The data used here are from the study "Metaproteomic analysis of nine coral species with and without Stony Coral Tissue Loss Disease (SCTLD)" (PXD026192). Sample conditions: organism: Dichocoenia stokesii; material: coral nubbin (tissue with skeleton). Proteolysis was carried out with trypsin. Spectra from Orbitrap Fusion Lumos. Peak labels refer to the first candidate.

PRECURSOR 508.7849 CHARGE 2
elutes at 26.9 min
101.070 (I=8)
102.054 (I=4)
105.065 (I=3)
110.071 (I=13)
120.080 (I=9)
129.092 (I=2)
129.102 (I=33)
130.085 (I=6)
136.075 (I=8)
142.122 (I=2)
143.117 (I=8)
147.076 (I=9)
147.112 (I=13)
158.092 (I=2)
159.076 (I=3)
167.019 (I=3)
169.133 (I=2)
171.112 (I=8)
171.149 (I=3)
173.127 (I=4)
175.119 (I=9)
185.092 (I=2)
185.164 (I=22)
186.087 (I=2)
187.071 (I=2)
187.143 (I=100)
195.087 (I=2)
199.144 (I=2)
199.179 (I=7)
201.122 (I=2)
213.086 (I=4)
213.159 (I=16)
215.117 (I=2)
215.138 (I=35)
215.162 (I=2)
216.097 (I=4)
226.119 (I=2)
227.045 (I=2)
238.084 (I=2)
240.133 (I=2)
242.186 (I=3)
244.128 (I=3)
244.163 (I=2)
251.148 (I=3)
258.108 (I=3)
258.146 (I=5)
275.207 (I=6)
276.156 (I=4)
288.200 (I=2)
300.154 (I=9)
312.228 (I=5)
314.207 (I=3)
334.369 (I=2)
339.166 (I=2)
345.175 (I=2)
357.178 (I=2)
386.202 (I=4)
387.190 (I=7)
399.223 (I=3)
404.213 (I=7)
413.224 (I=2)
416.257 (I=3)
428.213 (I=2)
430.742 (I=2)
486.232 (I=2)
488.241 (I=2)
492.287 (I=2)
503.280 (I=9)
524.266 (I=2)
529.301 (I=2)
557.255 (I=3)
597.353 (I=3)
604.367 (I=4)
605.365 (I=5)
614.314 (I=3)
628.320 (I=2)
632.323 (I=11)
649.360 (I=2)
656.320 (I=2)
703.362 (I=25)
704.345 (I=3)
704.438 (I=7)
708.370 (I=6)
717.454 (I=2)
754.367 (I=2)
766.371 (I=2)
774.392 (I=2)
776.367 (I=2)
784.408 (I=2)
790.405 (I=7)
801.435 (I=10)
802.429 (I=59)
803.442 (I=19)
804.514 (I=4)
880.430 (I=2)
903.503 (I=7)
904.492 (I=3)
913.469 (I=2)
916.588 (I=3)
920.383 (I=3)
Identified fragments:
mz,ion
147.112,y1
276.156,y2
404.213,y3
503.280,y4
632.323,y5
703.362,y6
802.429,y7
215.138,b2
314.207,b3
129.102,y1-H2O
130.085,y1-NH3
258.146,y2-H2O
386.202,y3-H2O
387.190,y3-NH3
614.314,y5-H2O
187.143,a2
143.117,internal-VA-CO
171.112,internal-VA
185.164,internal-IV-CO
213.159,internal-IV
258.108,internal-QE
300.154,internal-VAE
339.166,internal-EVQ-H2O
357.178,internal-EVQ
399.223,internal-VAEV
428.213,internal-AEVQ
101.070,imm Q
102.054,imm E
Putative peptide: TIVAEVQEK (confidence 99%)
Modified residues: none
Chemical formula: C44H77N11O16
Monoisotopic mass: 1015.5550 Da
Precursor error: +0.3 ppm
Intensity explained: 61%
Precursor neutral mass: 1015.555 Da
Order taken from the database: T1-I2